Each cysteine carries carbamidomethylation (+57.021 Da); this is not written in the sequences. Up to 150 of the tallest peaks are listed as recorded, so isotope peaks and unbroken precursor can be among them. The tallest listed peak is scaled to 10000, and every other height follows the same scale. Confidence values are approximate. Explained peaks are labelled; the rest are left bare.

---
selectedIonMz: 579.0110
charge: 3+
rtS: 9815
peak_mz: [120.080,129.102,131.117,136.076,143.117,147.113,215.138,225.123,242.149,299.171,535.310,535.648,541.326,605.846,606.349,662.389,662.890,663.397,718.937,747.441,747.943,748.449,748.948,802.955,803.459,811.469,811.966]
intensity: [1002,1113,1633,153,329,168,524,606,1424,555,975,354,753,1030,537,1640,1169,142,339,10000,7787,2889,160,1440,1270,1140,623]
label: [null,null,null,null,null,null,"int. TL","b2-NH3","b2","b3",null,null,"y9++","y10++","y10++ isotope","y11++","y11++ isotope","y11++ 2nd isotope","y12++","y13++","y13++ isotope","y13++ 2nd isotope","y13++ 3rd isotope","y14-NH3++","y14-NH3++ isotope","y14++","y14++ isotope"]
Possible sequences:
#1 LQGLLETLRQPITPR, 0.90
PTMs: none; Formula: C77H135N23O22; Mass error: -2.3 ppm; Matched intensity: 86%; Backbone bonds with an ion: 6 of 14; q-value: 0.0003; Protein: Anthranilate synthase component 1 (trpE, P20579); Residues: 188-202; Order not fixed by the main ion series: T7-R15

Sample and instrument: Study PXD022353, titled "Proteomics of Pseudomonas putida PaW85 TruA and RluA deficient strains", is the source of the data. Taxonomy: Pseudomonas putida KT2440. Recorded for this sample: strain: PaW85 (KT2440 isogenic); material: whole cells; genotype: rluA deletion; medium: M9 glucose + casamino acids; time: mid-log phase. Protein cleavage by trypsin. Instrument used: LTQ Orbitrap XL.